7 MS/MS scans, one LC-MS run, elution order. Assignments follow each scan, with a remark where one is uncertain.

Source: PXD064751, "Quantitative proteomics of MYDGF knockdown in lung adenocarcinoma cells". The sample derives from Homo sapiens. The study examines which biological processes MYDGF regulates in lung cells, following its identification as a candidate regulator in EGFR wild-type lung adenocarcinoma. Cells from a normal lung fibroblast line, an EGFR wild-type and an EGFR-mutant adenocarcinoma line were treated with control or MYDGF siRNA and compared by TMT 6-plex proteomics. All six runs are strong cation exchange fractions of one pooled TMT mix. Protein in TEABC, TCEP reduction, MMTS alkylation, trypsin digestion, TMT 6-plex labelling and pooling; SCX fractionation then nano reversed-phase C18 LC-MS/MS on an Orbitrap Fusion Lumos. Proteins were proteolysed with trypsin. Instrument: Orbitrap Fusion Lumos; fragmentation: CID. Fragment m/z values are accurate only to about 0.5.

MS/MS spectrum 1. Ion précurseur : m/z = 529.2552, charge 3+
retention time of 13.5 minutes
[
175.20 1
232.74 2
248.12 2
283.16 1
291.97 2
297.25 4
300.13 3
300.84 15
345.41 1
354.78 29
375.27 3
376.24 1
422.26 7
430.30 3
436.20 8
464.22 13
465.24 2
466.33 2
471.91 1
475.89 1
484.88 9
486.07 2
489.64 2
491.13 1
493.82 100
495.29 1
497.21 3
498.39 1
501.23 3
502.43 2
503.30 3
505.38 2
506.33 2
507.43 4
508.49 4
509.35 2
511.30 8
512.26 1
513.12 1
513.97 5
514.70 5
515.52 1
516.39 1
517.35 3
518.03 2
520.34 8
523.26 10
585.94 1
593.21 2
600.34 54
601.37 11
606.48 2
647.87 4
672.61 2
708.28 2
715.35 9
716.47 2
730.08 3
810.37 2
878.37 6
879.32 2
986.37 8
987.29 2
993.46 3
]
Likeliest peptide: [TMT6plex]-D[Dehydrated]HEDYDPQTVR
Confidence in the match: moderate
Could also be: [TMT6plex]-DHE[Dehydrated]DYDPQTVR - very low
The doubt is over which residue is modified.
Neutral mass: 1584.744 Da
Fragment ions (best match): b2²⁺ 232.74 | b3²⁺ 297.25 | y5²⁺ 300.84 | b4²⁺ 354.78 | y3 375.27 | a2 or b5²⁺ 436.20 | b2 464.22 | b2 isotope 465.24 | b6-H2O²⁺ 484.88 | b6²⁺ 493.82 | y8²⁺ 497.21 | y4 503.30 | precursor-H2O³⁺ 523.26 | y5 600.34 | y5 isotope 601.37 | b9-H2O²⁺ 647.87 | b4 708.28 | y6 715.35 | y6 isotope 716.47 | y7 878.37 | y7 isotope 879.32 | b6 986.37 | b6 isotope 987.29 | y8 993.46

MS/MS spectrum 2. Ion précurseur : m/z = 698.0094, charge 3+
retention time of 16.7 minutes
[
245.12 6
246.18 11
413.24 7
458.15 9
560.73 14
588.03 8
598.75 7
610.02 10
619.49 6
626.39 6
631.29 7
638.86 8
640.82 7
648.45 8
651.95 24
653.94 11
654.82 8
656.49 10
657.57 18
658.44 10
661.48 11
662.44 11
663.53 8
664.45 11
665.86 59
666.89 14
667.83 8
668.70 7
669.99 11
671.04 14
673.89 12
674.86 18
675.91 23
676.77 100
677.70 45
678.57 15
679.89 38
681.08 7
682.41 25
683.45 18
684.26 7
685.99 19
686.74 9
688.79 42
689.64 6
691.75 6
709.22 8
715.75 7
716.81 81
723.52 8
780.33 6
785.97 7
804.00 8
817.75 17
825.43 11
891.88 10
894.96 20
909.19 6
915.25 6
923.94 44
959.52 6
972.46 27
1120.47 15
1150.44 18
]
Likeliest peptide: [TMT6plex]-AET[Dehydrated]LAGAM[Oxidation]PNEAGGHPDAR
Confidence in the match: low
Could also be: [TMT6plex]-AE[Dehydrated]TLAGAM[Oxidation]PNEAGGHPDAR - very low
The doubt is over which residue is modified.
Neutral mass: 2091.006 Da
Fragment ions (best match): y2 246.18 | y4 458.15 | y11²⁺ 560.73 | b4 626.39 | y13²⁺ 669.99 | y7 709.22 | y8 780.33 | b15²⁺ 817.75 | b7 825.43 | y9 909.19 | b17²⁺ 923.94 | b18²⁺ 959.52 | b8 972.46 | y11 1120.47

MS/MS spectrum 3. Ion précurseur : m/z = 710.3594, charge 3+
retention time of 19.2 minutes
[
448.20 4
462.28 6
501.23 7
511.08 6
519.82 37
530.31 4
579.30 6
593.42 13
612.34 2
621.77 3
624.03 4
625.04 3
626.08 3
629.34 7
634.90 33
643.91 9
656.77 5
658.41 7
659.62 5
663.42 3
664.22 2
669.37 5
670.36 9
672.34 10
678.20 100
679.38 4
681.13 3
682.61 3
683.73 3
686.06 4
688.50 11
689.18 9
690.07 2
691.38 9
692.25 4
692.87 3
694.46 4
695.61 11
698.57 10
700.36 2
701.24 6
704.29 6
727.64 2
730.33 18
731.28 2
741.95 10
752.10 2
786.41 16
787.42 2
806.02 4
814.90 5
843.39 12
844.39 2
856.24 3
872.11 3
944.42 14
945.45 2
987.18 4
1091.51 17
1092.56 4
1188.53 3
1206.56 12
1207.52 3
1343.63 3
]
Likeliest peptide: [TMT6plex]-ATQQQHDFTLTQT[Dehydrated]ADGR
Confidence in the match: low
Could also be: [TMT6plex]-ATQQQHDFTLTQTAD[Dehydrated]GR - very low
The doubt is over which residue is modified.
Neutral mass: 2128.056 Da
Fragment ions (best match): y5 501.23 | b7²⁺ 519.82 | b3 530.31 | b8²⁺ 593.42 | y6 629.34 | b9-H2O²⁺ 634.90 | b9²⁺ 643.91 | b4 658.41 | y12²⁺ 672.34 | b10-H2O²⁺ 691.38 | b10²⁺ 700.36 | y7 730.33 | y7 isotope 731.28 | b11-H2O²⁺ 741.95 | b5 786.41 | b5 isotope 787.42 | b12²⁺ 814.90 | y8 843.39 | y8 isotope 844.39 | y9 944.42 | y9 isotope 945.45 | y10 1091.51 | y10 isotope 1092.56 | y11-H2O 1188.53 | y11 1206.56 | y11 isotope 1207.52 | y12 1343.63

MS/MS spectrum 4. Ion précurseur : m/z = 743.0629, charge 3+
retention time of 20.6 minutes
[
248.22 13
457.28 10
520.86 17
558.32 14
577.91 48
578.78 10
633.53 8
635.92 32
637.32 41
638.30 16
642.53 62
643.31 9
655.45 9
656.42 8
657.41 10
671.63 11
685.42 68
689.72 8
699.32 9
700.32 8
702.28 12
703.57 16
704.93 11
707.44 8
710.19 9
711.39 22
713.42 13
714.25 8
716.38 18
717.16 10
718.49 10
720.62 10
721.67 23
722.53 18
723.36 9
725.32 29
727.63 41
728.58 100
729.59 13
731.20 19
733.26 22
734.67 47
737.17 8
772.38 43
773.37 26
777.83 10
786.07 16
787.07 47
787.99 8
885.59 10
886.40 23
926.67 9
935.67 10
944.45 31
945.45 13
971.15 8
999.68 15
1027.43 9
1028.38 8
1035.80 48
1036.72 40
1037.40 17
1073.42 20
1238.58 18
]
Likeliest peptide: [TMT6plex]-GAVAEDGDELRTEPE[Dehydrated]AK[TMT6plex]
Confidence in the match: moderate
Could also be: [TMT6plex]-GAVAEDGDELRT[Dehydrated]EPEAK[TMT6plex] - very low
The doubt is over which residue is modified.
Neutral mass: 2226.167 Da
Fragment ions (best match): b3 457.28 | y3 558.32 | y8²⁺ 577.91 | y9-H2O²⁺ 633.53 | y9²⁺ 642.53 | y4 655.45 | b5 657.41 | b12-H2O²⁺ 713.42 | y11²⁺ 728.58 | precursor-H2O³⁺ 737.17 | b6 772.38 | b6 isotope 773.37 | y12²⁺ 786.07 | b13²⁺ 787.07 | y6 885.59 | y14²⁺ 886.40 | b16²⁺ or y15-H2O²⁺ 926.67 | y15²⁺ 935.67 | b8 944.45 | b8 isotope 945.45 | y16²⁺ 971.15 | b9 1073.42

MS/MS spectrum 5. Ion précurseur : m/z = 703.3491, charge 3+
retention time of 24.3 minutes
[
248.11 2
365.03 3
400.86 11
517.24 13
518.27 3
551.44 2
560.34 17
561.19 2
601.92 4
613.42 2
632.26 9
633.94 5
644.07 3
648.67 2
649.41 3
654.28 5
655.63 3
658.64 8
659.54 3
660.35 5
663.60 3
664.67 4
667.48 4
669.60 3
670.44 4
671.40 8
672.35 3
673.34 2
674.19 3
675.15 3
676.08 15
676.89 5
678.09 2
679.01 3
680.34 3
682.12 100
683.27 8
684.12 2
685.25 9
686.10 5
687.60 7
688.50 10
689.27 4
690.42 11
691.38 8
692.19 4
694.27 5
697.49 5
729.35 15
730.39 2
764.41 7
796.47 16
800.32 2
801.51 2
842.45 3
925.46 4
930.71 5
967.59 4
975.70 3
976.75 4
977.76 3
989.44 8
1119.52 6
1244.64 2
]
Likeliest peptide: [TMT6plex]-LRGEDTW[Dioxidation]M[Oxidation]LPDVNER
Confidence in the match: high
Could also be: none
Modifications: a TMT 6/10/11-plex tag on the N-terminus, dioxidation on W7 and oxidation on M8
Elemental formula: C86[13C]4H143N24[15N]O31S
Share of listed intensity explained: 55%
Bond coverage: 8 of 14
Neutral mass: 2107.025 Da
Fragment ions: b5²⁺ 400.86 | y4 517.24 | y4 isotope 518.27 | b7²⁺ 560.34 | y5 632.26 | b8²⁺ 633.94 | b9-NH3²⁺ 682.12 | b4 685.25 | b4 isotope 686.10 | b9²⁺ 690.42 | y6 729.35 | y6 isotope 730.39 | b11²⁺ or y13-H2O²⁺ 796.47 | b5 800.32 | y7 842.45 | b14²⁺ 967.59 | y8 989.44 | b7 1119.52

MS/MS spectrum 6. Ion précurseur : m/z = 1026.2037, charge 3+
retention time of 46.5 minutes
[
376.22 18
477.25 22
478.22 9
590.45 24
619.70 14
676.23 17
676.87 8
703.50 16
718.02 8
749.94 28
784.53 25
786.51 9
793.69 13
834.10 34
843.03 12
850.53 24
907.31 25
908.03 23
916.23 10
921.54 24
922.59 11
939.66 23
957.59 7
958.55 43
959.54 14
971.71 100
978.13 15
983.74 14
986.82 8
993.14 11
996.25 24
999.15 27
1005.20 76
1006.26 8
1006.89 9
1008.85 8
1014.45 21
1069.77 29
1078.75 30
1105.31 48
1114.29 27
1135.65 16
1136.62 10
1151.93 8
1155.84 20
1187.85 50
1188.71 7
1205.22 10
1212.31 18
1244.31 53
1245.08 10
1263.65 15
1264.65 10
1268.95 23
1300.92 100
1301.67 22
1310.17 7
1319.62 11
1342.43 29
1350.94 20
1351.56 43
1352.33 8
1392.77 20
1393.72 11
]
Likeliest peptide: [TMT6plex]-VM[Dioxidation]YMGEEHLFSVEQITAM[Oxidation]LLTK[TMT6plex]
Confidence in the match: low
Could also be: [TMT6plex]-VMYM[Dioxidation]GEEHLFSVEQITAM[Oxidation]LLTK[TMT6plex] - very low
The doubt is over which residue is modified.
Neutral mass: 3075.589 Da
Fragment ions (best match): y1 376.22 | y2 477.25 | y2 isotope 478.22 | y3 590.45 | b8²⁺ 619.70 | b9²⁺ 676.23 | y4 703.50 | b10²⁺ 749.94 | b11-H2O²⁺ 784.53 | b4 786.51 | b11²⁺ 793.69 | b12-H2O²⁺ 834.10 | b12²⁺ 843.03 | y5 850.53 | b13²⁺ 907.31 | y6 921.54 | y6 isotope 922.59 | b14²⁺ 971.71 | b16²⁺ 1078.75 | b17-H2O²⁺ 1105.31 | b17²⁺ 1114.29 | y8 1135.65 | y8 isotope 1136.62 | b18²⁺ 1187.85 | b19²⁺ 1244.31 | y9 1263.65 | y9 isotope 1264.65 | b20²⁺ 1300.92 | b9 or b21²⁺ 1351.56 | y10 1392.77 | y10 isotope 1393.72

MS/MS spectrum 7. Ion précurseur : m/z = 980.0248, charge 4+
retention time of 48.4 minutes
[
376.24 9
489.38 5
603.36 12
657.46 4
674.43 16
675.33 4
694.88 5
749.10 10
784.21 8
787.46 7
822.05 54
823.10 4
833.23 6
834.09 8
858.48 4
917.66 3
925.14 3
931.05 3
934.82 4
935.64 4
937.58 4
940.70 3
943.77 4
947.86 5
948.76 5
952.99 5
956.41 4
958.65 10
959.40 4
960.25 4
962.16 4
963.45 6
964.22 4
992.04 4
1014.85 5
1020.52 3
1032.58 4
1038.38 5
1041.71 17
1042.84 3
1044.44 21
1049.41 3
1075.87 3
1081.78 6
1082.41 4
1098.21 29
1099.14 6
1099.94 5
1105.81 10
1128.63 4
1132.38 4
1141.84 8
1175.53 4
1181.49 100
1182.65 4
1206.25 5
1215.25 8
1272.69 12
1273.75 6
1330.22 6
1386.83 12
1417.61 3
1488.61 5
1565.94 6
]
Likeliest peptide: [TMT6plex]-KK[TMT6plex]EPVGDDESVPENVLSFDDLTADALANLK[TMT6plex]
Confidence in the match: moderate
Could also be: K[TMT6plex]K[TMT6plex]EPVGDDESVPENVLSFDDLTADALANLK[TMT6plex] - very low
The doubt is over which residue is modified.
Neutral mass: 3916.070 Da
Fragment ions (best match): y1 376.24 | y2 489.38 | y3 603.36 | y4-NH3 657.46 | y4 674.43 | y4 isotope 675.33 | y5 787.46 | b11²⁺ 822.05 | y6 858.48 | b22³⁺ 958.65 | b14²⁺ 992.04 | b15²⁺ 1041.71 | y8 or b25³⁺ 1044.44 | b16²⁺ 1098.21 | b27³⁺ 1105.81 | y9-NH3 1128.63 | b17²⁺ 1141.84 | b29³⁺ 1181.49 | b18²⁺ 1215.25 | b19²⁺ 1272.69 | b20²⁺ 1330.22 | b21²⁺ 1386.83 | b25²⁺ 1565.94